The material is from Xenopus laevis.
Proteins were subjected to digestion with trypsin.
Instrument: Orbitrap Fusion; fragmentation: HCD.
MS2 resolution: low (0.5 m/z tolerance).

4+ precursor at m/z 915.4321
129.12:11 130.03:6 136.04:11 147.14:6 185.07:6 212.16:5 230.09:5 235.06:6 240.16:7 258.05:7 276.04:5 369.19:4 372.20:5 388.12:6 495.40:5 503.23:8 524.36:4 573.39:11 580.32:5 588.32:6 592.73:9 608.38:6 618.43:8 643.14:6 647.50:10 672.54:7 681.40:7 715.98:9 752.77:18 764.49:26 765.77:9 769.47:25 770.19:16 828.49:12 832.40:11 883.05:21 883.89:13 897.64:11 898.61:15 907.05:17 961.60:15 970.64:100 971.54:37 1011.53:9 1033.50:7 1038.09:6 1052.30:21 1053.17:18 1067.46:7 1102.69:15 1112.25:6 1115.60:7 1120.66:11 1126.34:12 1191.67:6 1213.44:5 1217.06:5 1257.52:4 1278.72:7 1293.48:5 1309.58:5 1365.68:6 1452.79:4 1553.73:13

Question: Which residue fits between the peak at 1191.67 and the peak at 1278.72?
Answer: That is a gap of 87.05, so it matches serine (S) (residue mass 87.03).

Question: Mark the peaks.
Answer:
y(1) +K: 147.14
y(4) +DLK: 503.23
y(5) +D: 618.43
y(9): 1033.50
y(10) +S: 1120.66
y(11) +A: 1191.67
y(12) +S: 1278.72
y(13) +S: 1365.68
y(14) +S: 1452.79
y(15) +T: 1553.73
y(19)^2+: 970.64
y(19)^3+: 647.50
y(20)^2+ +Y: 1052.30
b(2) +EQ: 258.05
b(6): 769.47
b(7) +E: 898.61
b(8) +L: 1011.53
b(9) +D: 1126.34
b(10) +S: 1213.44
y(1)-18: 129.12
y(19)-18^2+: 961.60
b(2)-18: 240.16
b(11)-18: 1309.58
a(2): 230.09
y(21)^2+ or y(10)-18: 1102.69
Y immonium: 136.04

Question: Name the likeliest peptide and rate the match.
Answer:
1. EQFQHVELDSNQTYPSTTTSSSASSTNIDDLKK, probability 99%

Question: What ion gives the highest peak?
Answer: The ion y(19)^2+ accounts for m/z 970.64: the last 19 residues (PSTTTSSSASSTNIDDLKK), charge 2+.